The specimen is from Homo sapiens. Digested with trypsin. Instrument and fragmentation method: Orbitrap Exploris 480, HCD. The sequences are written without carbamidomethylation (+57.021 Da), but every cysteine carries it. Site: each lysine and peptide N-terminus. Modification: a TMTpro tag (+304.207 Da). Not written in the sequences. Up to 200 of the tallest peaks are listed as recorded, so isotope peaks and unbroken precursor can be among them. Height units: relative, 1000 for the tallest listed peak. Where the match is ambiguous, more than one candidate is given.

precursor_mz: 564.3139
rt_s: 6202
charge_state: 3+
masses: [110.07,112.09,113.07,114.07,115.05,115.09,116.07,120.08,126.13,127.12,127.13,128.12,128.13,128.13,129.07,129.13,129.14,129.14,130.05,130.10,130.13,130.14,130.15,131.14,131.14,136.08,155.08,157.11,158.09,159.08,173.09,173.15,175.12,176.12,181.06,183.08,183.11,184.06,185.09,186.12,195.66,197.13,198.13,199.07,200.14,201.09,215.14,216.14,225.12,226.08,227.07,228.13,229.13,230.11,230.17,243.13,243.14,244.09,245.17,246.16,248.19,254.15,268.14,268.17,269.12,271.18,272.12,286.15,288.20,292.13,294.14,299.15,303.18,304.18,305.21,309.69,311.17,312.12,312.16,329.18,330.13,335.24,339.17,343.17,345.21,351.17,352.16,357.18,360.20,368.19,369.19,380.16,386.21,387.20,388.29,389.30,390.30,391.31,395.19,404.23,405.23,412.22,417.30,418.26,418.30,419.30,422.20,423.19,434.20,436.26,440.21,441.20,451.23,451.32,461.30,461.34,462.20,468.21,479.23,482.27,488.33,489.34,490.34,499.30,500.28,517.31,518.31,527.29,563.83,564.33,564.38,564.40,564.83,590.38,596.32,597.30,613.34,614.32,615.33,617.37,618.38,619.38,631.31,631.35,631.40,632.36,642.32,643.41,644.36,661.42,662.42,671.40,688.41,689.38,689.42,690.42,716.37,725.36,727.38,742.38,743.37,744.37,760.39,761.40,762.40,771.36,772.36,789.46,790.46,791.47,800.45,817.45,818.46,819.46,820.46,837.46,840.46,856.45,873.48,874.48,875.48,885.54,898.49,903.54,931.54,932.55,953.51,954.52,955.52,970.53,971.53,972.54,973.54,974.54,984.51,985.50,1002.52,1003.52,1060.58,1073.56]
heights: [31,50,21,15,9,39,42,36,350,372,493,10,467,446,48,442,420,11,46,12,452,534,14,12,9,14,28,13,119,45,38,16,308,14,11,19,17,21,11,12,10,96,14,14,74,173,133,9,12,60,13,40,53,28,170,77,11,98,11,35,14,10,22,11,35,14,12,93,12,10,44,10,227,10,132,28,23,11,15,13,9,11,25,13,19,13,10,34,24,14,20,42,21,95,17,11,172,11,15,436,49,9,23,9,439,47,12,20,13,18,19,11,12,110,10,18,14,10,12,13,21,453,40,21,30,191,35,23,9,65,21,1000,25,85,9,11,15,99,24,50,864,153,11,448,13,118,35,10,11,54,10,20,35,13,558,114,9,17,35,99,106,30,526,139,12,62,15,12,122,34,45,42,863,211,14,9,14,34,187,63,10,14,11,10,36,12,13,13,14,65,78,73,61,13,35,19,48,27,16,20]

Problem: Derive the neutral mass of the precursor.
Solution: M = (m/z − 1.00728) × 3 = 1689.920 Da.

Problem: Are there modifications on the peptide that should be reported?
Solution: No, none.

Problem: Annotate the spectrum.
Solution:
m/z 618.38: b3
m/z 818.46: b5
m/z 689.42: b4
m/z 130.14: tag reporter
m/z 760.39: y7
m/z 127.13: tag reporter
m/z 128.13: tag reporter
m/z 489.34: b2
m/z 130.13: tag reporter
m/z 631.35: y6
m/z 128.13: tag reporter
m/z 129.13: tag reporter
m/z 418.30: b1
m/z 404.23: y4
m/z 129.14: tag reporter
m/z 127.12: tag reporter
m/z 126.13: tag reporter
m/z 175.12: y1
m/z 303.18: y3
m/z 819.46: b5 isotope
m/z 517.31: y5
m/z 873.48: y8
m/z 201.09: int(AE)
m/z 390.30: a1
m/z 619.38: b3 isotope
m/z 761.40: y7 isotope
m/z 215.14: int(LT)
m/z 305.21: whole tag
m/z 790.46: a5
m/z 158.09: y1-NH3
m/z 632.36: y6 isotope
m/z 690.42: b4 isotope
m/z 743.37: y7-NH3
m/z 742.38: y7-H2O
m/z 614.32: y6-NH3
m/z 244.09: int(EN)
m/z 197.13: int(LT-H2O)
m/z 387.20: y4-NH3
m/z 286.15: y3-NH3
m/z 590.38: a3
m/z 243.13: int(EI)
m/z 200.14: int(NL-CO)
m/z 874.48: y8 isotope
m/z 226.08: int(EN-H2O)
m/z 661.42: a4
m/z 229.13: y2-NH3
m/z 112.09: Imm-R-NH3
m/z 405.23: y4 isotope
m/z 129.07: int(GA)
m/z 1002.52: y9
m/z 419.30: b1 isotope
m/z 800.45: b5-H2O
m/z 159.08: int(TG)
m/z 490.34: b2 isotope
m/z 228.13: int(NL)
m/z 173.09: int(AE-CO)
m/z 931.54: b6
m/z 984.51: y9-H2O
m/z 246.16: y2
m/z 518.31: y5 isotope
m/z 357.18: int(IEN)
m/z 791.47: a5 isotope
m/z 856.45: y8-NH3
m/z 500.28: y5-NH3
m/z 744.37: y7-NH3 isotope
m/z 230.11: int(TGA)
m/z 1003.52: y9 isotope
m/z 339.17: int(IEN-H2O)
m/z 615.33: y6-NH3 isotope
m/z 311.17: int(NLT-H2O)
m/z 386.21: y4-H2O
m/z 499.30: y5-H2O
m/z 671.40: b4-H2O
m/z 1073.56: y10
m/z 985.50: y9-NH3
m/z 183.08: int(AE-H2O)
m/z 461.34: a2
m/z 1060.58: b7
m/z 613.34: y6-H2O
m/z 130.15: tag reporter
m/z 198.13: int(LT-H2O) isotope
m/z 820.46: b5 2nd isotope
m/z 176.12: y1 isotope
m/z 329.18: int(NLT)
m/z 157.11: y1-H2O
m/z 131.14: tag reporter
m/z 272.12: int(AEA)
m/z 225.12: int(EI-H2O)
m/z 762.40: y7 2nd isotope
m/z 932.55: b6 isotope
m/z 129.14: tag reporter
m/z 312.12: int(EAE-H2O)
m/z 391.31: a1 isotope
m/z 304.18: y3 isotope
m/z 875.48: y8 2nd isotope
m/z 662.42: a4 isotope
m/z 128.12: tag reporter
m/z 216.14: int(LT) isotope
m/z 131.14: tag reporter
m/z 330.13: int(EAE)

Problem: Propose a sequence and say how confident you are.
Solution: IAEAEIENLTGAR [0.99]

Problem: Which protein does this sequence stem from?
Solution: Deubiquitinase OTUD6B (OTUD6B, Q8N6M0), residues 119 to 131.

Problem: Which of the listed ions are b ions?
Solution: b1, b2, b3, b4, b5, b6 and b7.

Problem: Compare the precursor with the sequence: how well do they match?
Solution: That is an error of -1.4 ppm, since the calculated m/z is 564.3147.